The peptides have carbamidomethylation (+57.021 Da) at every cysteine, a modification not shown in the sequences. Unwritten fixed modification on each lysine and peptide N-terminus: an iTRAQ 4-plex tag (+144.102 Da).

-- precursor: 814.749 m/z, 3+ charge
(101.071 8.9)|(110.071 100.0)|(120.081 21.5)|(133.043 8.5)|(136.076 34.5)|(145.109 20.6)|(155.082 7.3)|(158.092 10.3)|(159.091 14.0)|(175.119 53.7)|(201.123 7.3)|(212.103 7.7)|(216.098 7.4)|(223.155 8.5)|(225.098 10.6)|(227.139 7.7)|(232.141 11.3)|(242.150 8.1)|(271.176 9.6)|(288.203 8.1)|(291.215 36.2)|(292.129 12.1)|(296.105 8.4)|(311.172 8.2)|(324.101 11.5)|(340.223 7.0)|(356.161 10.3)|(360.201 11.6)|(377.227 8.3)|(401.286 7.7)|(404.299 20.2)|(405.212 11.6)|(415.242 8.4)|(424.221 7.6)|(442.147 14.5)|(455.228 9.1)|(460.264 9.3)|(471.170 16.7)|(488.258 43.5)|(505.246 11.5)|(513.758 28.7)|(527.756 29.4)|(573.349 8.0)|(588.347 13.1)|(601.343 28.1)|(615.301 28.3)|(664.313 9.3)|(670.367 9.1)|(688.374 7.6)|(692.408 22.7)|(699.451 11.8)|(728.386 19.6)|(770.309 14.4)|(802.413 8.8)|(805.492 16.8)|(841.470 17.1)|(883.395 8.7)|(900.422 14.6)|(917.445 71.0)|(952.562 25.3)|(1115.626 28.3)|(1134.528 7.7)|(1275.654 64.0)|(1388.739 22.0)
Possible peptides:
1. SQQLSNDHICYFLYQILR, probability 99%
Intensity explained: 70%; Observed mass: 2441.225 Da
Ions assigned: 110.071 -> imm. H, 917.445 -> b7, 1275.654 -> y9, 175.119 -> y1, 488.258 -> b3, 136.076 -> imm. Y, 527.756 -> b8++, 1115.626 -> y8, 601.343 -> b4, 952.562 -> y7, 692.408 -> y5, 1388.739 -> y10, 120.081 -> imm. F, 145.109 -> whole tag, 805.492 -> y6, 471.170 -> int(CYF), 900.422 -> b7-NH3, 292.129 -> int(YQ), 405.212 -> int(LYQ), 360.201 -> b2, 324.101 -> int(CY), 232.141 -> b1, 158.092 -> y1-NH3, 271.176 -> y2-NH3, 664.313 -> b10++, 460.264 -> a3, 670.367 -> b5-H2O, 101.071 -> imm. Q, 802.413 -> b6, 133.043 -> imm. C(cam), 296.105 -> int(CY-CO), 288.203 -> y2, 242.150 -> int(QL), 573.349 -> a4, 401.286 -> y3, 688.374 -> b5, 424.221 -> int(YFL), 201.123 -> int(LS)

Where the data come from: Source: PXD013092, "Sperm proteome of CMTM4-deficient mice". The sample was taken from Mus musculus. The sample: material: sperm; itraq mix: Cmtm4 knockout and wild type. Digestion of the proteins employed trypsin. Run on Q Exactive.